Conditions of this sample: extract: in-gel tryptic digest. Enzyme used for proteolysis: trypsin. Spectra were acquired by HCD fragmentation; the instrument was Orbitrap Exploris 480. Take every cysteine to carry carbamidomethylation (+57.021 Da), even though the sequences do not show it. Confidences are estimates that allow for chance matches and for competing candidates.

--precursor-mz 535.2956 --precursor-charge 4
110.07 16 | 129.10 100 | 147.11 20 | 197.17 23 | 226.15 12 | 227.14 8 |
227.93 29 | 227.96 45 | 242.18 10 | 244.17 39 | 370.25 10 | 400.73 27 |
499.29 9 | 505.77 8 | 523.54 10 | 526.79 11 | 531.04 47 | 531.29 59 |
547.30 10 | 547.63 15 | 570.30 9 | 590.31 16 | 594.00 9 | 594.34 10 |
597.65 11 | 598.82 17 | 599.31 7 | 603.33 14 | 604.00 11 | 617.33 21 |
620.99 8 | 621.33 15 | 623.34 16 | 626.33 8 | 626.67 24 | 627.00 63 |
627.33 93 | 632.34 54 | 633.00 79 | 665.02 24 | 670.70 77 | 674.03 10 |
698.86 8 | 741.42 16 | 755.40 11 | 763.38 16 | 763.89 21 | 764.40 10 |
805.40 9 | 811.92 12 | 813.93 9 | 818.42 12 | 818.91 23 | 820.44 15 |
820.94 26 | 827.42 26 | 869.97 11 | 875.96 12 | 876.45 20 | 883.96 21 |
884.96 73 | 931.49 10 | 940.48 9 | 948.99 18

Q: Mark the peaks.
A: 147.11 y1 +K, 244.17 y2 +P, 400.73 y7^2+, 598.82 y11^2+, 763.89 y14^2+ +SSR, 820.44 y15^2+ +L, 547.30 y15^3+, 884.96 y16^2+ +E, 590.31 y16^3+, 948.99 y17^2+ +Q, 633.00 y17^3+, 670.70 y18^3+ +L, 242.18 b2 +KL, 370.25 b3 +Q, 499.29 b4 +E, 603.33 b16^3+, 632.34 b17^3+ +S, 129.10 y1-H2O, 226.15 y2-H2O, 227.14 y2-NH3, 755.40 y14-NH3^2+, 811.92 y15-NH3^2+, 875.96 y16-H2O^2+, 876.45 y16-NH3^2+, 940.48 y17-NH3^2+, 531.04 precursor-NH3^4+, 531.29 precursor-NH3^4+ M+1, 547.63 y15^3+ M+1

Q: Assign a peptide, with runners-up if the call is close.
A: KLQELSSRPSPDRELASPK
Est. probability: 99%

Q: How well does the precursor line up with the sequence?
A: Expected m/z 535.2946; deviation +1.9 ppm.

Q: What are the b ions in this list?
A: b2, b3, b4, b16 and b17.

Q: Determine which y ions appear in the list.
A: y1, y2, y7, y11, y14, y15, y16, y17 and y18.